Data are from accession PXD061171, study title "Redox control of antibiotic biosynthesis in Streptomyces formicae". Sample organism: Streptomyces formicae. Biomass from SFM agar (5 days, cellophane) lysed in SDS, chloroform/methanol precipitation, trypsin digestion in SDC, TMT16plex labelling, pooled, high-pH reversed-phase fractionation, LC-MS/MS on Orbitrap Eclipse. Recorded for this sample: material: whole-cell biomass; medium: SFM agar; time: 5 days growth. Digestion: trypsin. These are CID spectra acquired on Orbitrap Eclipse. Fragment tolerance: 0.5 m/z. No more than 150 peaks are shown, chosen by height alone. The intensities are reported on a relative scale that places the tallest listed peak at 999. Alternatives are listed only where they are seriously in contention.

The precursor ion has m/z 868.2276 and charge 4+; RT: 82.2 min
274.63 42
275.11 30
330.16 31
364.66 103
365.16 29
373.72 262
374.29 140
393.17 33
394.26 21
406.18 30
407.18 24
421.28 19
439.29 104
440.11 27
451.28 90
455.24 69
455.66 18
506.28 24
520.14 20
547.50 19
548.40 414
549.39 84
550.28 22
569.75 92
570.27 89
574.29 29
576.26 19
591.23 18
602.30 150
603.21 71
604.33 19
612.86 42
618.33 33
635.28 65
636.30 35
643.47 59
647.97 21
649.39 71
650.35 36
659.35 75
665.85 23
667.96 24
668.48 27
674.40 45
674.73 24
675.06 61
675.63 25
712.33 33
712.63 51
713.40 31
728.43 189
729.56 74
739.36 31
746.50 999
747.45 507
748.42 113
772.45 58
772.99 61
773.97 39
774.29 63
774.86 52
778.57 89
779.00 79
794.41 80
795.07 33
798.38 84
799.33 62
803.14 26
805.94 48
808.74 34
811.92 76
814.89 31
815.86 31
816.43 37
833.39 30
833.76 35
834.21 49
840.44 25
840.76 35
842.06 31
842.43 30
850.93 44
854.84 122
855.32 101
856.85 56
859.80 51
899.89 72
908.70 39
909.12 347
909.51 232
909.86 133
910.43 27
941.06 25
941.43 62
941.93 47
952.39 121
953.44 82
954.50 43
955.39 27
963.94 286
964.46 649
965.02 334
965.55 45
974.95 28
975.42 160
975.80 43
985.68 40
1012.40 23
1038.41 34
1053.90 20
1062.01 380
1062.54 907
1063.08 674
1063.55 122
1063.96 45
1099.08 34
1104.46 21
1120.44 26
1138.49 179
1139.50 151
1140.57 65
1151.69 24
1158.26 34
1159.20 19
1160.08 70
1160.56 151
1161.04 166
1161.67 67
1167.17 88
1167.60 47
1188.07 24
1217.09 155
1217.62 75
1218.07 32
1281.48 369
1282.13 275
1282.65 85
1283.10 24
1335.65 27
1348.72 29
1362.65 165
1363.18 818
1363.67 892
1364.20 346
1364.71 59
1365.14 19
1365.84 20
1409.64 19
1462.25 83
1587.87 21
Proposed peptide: (tmtpro)-SSDTEQWPVC(cam)K(tmtpro)PVPVIEYPTPK(tmtpro)
Match probability: 99%
PTMs: a TMTpro tag on the N-terminus, carbamidomethylation on C10, a TMTpro tag on K11 and a TMTpro tag on K22; Monoisotopic mass: 3468.8785 Da; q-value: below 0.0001; Protein: Uncharacterized protein (KY5_6373, A0A291QI48); Protein positions: 491-512; Observed mass: 3468.881 Da; Order not shown by the fragments: S1-Q6, P8-K11, P12-V13, P14-V15
Peak labels: 373.72 = y4(2+); 451.28 = y1; 548.40 = y2; 549.39 = y2+i; 569.75 = b7(2+); 649.39 = y3; 650.35 = y3+i; 728.43 = y4-H2O; 729.56 = y4-H2O+i; 746.50 = y4; 747.45 = y4+i; 909.51 = y5; 952.39 = b6; 953.44 = b6+i; 964.46 = b11(2+); 1038.41 = y6; 1062.54 = b13(2+); 1138.49 = b7; 1139.50 = b7+i; 1151.69 = y7; 1160.56 = b15(2+); 1167.17 = y15(2+); 1217.09 = b16(2+); 1281.48 = b17(2+); 1363.18 = b18(2+); 1462.25 = b20(2+)